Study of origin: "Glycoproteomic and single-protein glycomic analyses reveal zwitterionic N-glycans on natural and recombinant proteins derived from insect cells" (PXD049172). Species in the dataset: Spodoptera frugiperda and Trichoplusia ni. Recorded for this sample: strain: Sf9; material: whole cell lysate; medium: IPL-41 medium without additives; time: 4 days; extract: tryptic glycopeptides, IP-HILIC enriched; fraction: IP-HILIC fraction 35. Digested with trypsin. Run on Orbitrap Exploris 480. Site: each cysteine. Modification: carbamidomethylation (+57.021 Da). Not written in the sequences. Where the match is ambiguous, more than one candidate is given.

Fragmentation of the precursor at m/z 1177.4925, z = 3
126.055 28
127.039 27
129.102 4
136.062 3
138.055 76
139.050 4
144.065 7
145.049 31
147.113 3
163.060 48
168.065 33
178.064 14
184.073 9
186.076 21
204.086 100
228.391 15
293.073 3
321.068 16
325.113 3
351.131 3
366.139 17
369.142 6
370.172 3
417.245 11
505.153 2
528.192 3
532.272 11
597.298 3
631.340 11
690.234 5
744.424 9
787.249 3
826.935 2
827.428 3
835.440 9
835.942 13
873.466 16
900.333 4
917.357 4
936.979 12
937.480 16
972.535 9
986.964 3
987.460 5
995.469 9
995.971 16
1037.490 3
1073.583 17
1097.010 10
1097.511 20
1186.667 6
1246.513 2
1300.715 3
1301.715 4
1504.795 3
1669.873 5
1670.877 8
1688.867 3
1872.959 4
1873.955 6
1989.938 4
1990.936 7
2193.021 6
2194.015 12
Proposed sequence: CCPSGQN[Glycan:HexNAc2Hex7]LTVEIVDGNVK, probability 0.90
Theoretical neutral mass: 3529.4581 Da | Matched intensity: 68% | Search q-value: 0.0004 | Neutral mass: 3529.456 Da | Order not shown by the fragments: P3-S4, G5-Q6, G15-V17
Fragment assignments:
y1-H2O: 129.102
HexNAc fragment oxonium: 138.055
HexNAc fragment oxonium: 144.065
y1: 147.113
HexNAc-2H2O oxonium: 168.065
HexNAc-H2O oxonium: 186.076
HexNAc oxonium: 204.086
a2: 293.073
b2: 321.068
HexHexNAc oxonium: 366.139
internal PSGQ: 370.172
y4: 417.245
b4: 505.153
Hex2HexNAc oxonium: 528.192
y5: 532.272
internal PSGQNL: 597.298
y6: 631.340
b6: 690.234
y7: 744.424
b7-NH3: 787.249
y16-NH3^2+: 826.935
y16^2+: 835.440
y16^2+ M+1: 835.942
y8: 873.466
b8-NH3: 900.333
b8: 917.357
y9: 972.535
Y0^2+: 995.469
Y0^2+ M+1: 995.971
y10: 1073.583
Y1^2+: 1097.010
Y1^2+ M+1: 1097.511
y11: 1186.667
b11: 1246.513
y12: 1300.715
y12 M+1: 1301.715
y16: 1669.873
y16 M+1: 1670.877
Y0: 1989.938
Y0 M+1: 1990.936
Y1: 2193.021
Y1 M+1: 2194.015